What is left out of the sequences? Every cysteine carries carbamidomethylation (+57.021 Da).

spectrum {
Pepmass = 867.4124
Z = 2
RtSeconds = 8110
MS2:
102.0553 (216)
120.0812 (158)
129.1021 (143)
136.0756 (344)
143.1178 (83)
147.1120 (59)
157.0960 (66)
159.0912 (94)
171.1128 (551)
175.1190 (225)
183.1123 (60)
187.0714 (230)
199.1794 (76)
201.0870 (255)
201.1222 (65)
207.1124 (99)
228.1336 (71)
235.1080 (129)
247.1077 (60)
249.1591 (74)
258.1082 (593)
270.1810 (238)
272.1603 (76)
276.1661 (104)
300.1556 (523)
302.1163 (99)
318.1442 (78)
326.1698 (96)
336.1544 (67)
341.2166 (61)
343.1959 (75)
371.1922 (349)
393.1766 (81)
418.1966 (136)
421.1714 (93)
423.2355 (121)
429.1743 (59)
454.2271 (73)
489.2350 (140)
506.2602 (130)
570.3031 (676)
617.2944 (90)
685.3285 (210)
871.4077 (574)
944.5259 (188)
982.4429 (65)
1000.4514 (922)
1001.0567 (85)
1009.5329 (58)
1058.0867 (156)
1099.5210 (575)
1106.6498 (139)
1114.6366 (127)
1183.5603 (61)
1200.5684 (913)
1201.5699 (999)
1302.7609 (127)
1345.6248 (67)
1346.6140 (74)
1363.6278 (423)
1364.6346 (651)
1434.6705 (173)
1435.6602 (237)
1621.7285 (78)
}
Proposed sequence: LGEAYTVEWDFFTR
Probability: 0.99
Modified residues: none
Calculated mass: 1732.8097 Da
Precursor error: +0.3 ppm
Cleavages seen: 12 of 13
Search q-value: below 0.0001
Species: Mus musculus
Stretches of unproven order: L1-G2
Peak assignments:
102.0553 → imm E
120.0812 → imm F
136.0756 → imm Y
143.1178 → a2
159.0912 → imm W
171.1128 → b2
175.1190 → y1
183.1123 → int. TV-H2O
187.0714 → int. GE
201.0870 → int. EA
201.1222 → int. TV
207.1124 → int. AY-CO
235.1080 → int. AY
258.1082 → int. GEA
272.1603 → a3
276.1661 → y2
300.1556 → b3
318.1442 → int. AYT-H2O
336.1544 → int. AYT
343.1959 → a4
371.1922 → b4
421.1714 → int. GEAY
423.2355 → y3
570.3031 → y4
617.2944 → b6-H2O
685.3285 → y5
871.4077 → y6
982.4429 → y7-H2O
1000.4514 → y7
1099.5210 → y8
1200.5684 → y9
1201.5699 → y9 M+1
1345.6248 → y10-H2O
1346.6140 → y10-NH3
1363.6278 → y10
1364.6346 → y10 M+1
1434.6705 → y11

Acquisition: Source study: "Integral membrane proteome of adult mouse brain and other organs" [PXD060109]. Sample species: Mus musculus. Sample conditions: genotype: wild type; material: intestine; extract: integral membrane fraction (carbonate-extracted); time: adult. The proteins were cleaved with trypsin.